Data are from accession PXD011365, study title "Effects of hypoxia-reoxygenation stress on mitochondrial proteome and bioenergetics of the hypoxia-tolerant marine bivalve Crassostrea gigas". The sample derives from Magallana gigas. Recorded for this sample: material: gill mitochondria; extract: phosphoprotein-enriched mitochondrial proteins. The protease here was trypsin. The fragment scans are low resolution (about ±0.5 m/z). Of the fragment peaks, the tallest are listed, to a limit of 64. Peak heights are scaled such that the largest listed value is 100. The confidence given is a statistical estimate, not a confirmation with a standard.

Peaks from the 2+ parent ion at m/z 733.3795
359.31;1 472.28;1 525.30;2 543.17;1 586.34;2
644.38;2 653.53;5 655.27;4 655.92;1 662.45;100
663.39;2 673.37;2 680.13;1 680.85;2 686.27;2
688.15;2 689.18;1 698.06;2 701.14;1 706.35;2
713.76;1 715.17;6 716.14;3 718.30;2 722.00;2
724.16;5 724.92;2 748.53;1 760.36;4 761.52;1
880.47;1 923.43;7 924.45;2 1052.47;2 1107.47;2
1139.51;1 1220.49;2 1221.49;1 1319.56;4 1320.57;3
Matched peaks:
  472.28 y_4
  586.34 y_5 +N
  673.37 y_6 +S
  760.36 y_7 +S
  923.43 y_8 +Y
  662.45 y_12^2
  698.06 y_13^2 +A
  706.35 b_7
  1107.47 b_11
  1220.49 b_12 +I
  1319.56 b_13 +V
  655.27 y_6-H2O
  724.16 prec-H2O^2
  761.52 y_7+i
  924.45 y_8+i
  1221.49 b_12+i
  1320.57 b_13+i
Top hit: AAPSSEYSSNIIVK
Conf.: 99%
PTMs: none
Chemical formula: C64H104N16O23
Error: -1.1 ppm
Matched intensity: 76%
Cleavages seen: 10 of 13
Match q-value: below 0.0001
Neutral mass: 1464.744 Da